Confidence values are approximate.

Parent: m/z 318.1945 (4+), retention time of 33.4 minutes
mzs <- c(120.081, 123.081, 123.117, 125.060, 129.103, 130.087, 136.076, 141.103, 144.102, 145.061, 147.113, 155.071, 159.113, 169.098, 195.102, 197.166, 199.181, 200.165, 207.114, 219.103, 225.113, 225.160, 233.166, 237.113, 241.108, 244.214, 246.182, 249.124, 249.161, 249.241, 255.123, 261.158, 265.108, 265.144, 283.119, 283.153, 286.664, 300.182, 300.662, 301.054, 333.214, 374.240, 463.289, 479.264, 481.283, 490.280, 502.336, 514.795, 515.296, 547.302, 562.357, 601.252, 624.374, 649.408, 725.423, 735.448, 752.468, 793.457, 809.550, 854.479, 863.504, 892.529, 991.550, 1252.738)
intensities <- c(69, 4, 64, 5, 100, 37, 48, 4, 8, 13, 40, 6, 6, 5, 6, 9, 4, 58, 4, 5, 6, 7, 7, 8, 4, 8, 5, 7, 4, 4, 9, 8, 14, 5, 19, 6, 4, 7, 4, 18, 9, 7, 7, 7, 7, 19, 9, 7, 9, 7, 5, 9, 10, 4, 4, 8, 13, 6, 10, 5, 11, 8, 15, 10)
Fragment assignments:
y1: 147.113
y2: 246.182
y3: 333.214
y5: 624.374
y6: 752.468
y8 2+: 514.795
y1-H2O: 129.103
y1-NH3: 130.087
y6-NH3: 735.448
y7-H2O: 863.504
b2-NH3: 225.160
immonium F: 120.081
immonium Y: 136.076
Candidate peptides:
#1 KLFEKKYSVK, probability 99%
Theoretical neutral mass: 1268.7493 Da
Precursor error: -0.3 ppm
Explained intensity: 43%
Backbone bonds with an ion: 6 of 9
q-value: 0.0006
Species: Homo sapiens
Measured neutral mass: 1268.749 Da

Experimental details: The sample is from Homo sapiens. Conditions of this sample: material: lung tumor tissue; clinical group: non-small cell lung carcinoma; extract: MHC class I immunoprecipitation (W6/32), eluted peptides. Digestion enzyme: none used. The experiment used orbitrap as its mass spectrometer.